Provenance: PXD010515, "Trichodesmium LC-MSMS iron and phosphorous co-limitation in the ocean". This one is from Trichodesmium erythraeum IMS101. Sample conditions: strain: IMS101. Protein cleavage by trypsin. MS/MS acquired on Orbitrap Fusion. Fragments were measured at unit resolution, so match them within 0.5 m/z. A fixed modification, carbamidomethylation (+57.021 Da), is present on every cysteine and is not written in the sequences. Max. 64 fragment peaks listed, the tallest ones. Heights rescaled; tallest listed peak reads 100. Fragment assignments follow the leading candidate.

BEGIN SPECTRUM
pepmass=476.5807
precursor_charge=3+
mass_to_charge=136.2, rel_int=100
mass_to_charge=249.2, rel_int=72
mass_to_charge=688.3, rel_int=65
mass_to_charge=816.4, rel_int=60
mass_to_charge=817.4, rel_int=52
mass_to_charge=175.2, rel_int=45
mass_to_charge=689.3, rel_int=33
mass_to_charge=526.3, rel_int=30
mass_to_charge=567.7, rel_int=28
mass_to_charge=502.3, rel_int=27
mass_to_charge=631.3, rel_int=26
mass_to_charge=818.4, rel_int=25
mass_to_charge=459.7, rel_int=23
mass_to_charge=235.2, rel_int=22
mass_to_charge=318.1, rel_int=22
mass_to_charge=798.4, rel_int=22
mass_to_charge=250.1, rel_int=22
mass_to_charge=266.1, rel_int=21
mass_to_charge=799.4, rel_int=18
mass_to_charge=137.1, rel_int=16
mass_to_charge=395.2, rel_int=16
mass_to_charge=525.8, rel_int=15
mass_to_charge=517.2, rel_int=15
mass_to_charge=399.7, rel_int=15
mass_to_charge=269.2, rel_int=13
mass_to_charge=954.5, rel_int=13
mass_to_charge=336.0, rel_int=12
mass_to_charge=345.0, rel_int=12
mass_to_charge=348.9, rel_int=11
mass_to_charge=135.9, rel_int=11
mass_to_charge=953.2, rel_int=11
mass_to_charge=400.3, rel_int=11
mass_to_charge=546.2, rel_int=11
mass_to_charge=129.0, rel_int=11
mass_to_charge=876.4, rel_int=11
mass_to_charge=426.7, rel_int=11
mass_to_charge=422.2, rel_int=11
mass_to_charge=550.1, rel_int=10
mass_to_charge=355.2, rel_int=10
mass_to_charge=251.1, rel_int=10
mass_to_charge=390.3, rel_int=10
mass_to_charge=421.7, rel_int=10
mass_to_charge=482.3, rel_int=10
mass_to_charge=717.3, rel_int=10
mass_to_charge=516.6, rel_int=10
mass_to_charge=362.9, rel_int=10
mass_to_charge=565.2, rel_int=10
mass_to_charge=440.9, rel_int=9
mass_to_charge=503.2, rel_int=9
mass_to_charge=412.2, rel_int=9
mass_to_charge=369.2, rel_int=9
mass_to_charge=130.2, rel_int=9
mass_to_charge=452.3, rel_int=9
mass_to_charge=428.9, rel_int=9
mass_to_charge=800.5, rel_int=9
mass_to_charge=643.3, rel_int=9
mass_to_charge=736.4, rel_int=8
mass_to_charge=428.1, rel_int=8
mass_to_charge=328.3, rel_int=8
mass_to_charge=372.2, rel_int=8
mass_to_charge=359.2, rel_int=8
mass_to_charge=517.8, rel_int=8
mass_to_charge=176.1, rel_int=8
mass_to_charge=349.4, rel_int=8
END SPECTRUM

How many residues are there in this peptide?
Residue count: 12.

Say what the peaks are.
y1 +R 175.2
y4 +IVD 502.3
y5 +E 631.3
y6 +G 688.3
y7 +Q 816.4
y9 2+ +PH 525.8
b7-H2O 2+ 390.3
a2 249.2
b7 2+ or y7-H2O 2+ 399.7
imm Y 136.2
y4 M+1 503.2
y6 M+1 689.3

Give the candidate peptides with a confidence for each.
YITPHQGEIVDR
Estimated confidence: 99%

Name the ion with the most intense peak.
The annotation at m/z 136.2 is imm Y, which stands for the immonium ion of tyrosine.

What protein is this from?
tRNA-specific 2-thiouridylase MnmA (mnmA, Q118B7), residues 208 to 219.

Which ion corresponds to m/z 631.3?
The annotation at m/z 631.3 is y5, which stands for the last 5 residues (EIVDR), charge 1+.